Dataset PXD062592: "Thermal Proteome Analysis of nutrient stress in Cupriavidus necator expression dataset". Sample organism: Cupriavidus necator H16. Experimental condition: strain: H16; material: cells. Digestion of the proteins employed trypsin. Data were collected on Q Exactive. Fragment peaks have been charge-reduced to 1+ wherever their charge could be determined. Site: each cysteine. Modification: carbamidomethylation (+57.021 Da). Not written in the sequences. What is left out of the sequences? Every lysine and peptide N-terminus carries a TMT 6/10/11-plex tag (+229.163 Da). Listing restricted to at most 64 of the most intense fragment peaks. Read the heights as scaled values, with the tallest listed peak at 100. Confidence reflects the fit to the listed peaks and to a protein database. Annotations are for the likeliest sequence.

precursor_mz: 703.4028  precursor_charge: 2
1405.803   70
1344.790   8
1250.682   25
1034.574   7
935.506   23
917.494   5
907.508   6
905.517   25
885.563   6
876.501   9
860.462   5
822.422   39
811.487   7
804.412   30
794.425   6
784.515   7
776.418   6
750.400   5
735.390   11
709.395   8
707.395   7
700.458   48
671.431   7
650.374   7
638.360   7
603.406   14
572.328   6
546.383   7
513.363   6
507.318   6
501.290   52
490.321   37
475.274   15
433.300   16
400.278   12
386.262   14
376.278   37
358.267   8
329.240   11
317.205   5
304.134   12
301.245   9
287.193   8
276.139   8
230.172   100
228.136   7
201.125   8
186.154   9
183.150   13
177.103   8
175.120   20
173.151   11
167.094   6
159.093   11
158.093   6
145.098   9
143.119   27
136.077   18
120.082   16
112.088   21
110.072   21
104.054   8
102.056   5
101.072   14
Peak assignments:
ion	m/z
y1	376.278
y2	507.318
y3	638.360
y4	709.395
y6	905.517
b1	287.193
b2	386.262
b3	501.290
a2	358.267
precursor	1405.803
immonium M	104.054
tag ion	230.172
Sequence: GVDPVAMMK
Reliability: almost certain
Mods: only the fixed ones
Molecular formula: C56[13C]8H110N12[15N]2O16S2
Theoretical neutral mass: 1404.7875 Da
Mass error: +2.5 ppm
Matched intensity: 34%
Cleavages seen: 7 of 8
Source protein: Acetoin:2,6-dichlorophenolindophenol oxidoreductase subunit alpha (acoA, P27745)
Taxon: Cupriavidus necator
Precursor neutral mass: 1404.791 Da
Order not fixed by the main ion series: P4-V5